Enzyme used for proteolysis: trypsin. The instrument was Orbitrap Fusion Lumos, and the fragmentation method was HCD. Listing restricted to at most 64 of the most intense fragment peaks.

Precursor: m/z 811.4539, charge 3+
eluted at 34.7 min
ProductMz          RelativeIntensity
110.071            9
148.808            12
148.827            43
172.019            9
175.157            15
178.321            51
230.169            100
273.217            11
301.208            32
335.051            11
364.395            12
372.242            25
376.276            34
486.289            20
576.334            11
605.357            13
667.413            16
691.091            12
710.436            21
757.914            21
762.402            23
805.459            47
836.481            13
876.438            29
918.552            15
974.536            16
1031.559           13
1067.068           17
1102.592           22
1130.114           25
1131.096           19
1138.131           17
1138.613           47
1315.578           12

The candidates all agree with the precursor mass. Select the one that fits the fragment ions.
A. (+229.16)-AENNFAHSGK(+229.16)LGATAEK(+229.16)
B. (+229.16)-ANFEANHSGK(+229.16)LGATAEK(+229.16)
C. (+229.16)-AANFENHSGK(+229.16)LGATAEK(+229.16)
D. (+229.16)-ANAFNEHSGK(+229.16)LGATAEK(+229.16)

It is C, (+229.16)-AANFENHSGK(+229.16)LGATAEK(+229.16). Matched b and y fragment ions: 7 for A, 8 for B, 10 for C and 8 for D.

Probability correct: 99%
Marked peaks: y1 (376.276); y6 (805.459); y7 (918.552); y10++ (710.436); b1 (301.208); b2 (372.242); b3 (486.289); b5 (762.402); b6 (876.438); b10++ (757.914); a1 (273.217); imm. H (110.071); intact tag (230.169)